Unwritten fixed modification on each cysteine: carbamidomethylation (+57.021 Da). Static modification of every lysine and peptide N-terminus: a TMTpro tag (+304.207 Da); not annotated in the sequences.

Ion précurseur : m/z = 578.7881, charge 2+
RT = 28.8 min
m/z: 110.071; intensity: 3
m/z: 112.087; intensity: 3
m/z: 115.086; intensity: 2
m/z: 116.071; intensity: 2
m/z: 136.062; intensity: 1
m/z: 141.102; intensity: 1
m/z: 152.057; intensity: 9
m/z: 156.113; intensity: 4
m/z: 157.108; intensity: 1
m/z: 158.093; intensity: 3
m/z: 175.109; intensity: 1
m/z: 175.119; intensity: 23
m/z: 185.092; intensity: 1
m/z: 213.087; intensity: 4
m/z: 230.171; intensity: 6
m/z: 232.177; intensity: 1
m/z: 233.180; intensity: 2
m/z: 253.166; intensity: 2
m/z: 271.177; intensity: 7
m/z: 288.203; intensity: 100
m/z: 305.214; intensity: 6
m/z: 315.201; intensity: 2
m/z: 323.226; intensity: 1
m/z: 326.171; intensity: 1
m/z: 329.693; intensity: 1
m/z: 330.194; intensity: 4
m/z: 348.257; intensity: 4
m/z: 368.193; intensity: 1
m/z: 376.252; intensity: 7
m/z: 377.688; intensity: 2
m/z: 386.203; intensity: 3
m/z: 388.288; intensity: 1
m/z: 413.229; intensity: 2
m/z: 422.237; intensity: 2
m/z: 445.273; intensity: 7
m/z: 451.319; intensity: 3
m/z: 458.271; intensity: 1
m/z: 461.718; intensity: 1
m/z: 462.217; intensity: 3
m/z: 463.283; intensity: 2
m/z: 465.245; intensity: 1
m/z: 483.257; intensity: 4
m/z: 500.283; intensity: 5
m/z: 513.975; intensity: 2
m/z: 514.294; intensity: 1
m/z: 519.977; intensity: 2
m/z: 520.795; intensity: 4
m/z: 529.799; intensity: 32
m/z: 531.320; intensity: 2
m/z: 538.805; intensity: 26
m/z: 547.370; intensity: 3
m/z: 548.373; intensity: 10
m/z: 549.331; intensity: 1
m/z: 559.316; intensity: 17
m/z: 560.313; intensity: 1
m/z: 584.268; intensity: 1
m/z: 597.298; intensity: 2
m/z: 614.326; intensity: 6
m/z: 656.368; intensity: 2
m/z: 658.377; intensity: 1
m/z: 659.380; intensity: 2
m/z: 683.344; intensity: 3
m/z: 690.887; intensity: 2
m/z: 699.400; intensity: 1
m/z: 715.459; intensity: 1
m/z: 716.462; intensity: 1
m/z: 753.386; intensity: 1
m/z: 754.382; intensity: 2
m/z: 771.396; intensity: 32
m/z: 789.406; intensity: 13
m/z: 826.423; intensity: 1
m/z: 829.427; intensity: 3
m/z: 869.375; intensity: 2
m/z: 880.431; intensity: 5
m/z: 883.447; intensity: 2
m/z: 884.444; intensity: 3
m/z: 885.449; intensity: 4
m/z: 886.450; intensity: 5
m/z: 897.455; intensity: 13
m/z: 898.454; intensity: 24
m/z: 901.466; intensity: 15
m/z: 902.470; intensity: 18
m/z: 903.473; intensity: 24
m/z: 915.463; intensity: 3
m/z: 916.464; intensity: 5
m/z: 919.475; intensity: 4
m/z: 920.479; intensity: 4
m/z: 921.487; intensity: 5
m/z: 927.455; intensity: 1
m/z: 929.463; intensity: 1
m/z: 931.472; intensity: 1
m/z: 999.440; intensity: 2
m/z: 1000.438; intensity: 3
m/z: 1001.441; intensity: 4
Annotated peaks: [(175.119, "y1"), (288.203, "y2"), (500.283, "y4"), (614.326, "y5"), (376.252, "b1"), (869.375, "b5"), (157.108, "y1-H2O"), (158.093, "y1-NH3"), (271.177, "y2-NH3"), (386.203, "y3-NH3"), (483.257, "y4-NH3"), (597.298, "y5-NH3"), (683.344, "y6-H3PO4"), (445.273, "b2-H3PO4"), (559.316, "b3-H3PO4"), (656.368, "b4-H3PO4"), (771.396, "b5-H3PO4"), (348.257, "a1"), (529.799, "parent-H3PO4^2+"), (185.092, "int PD-CO"), (213.087, "int PD"), (326.171, "int PDL"), (112.087, "immonium R-NH3"), (305.214, "cleaved tag")]
Top hit: AS[+79.9663]NPDLR
Assignment confidence: 99%
Alternatives: nothing close
Modifications: phosphorylation on S2
Chemical formula: C39[13C]7H79N12[15N]2O18P
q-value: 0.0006
Order not fixed by the main ion series: P4-D5

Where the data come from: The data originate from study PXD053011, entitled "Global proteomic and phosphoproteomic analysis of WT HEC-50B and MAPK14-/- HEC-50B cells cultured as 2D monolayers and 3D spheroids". Sampled organism(s): Homo sapiens. Experimental condition: strain: HEC-50B; material: cells; time: 12 days culture; extract: phosphopeptides (Fe-NTA enrichment); mixed conditions: wild type and MAPK14 knockout, 2D monolayer and 3D spheroid; fraction: 4. Digested with trypsin. Instrument: Orbitrap Exploris 480, HCD.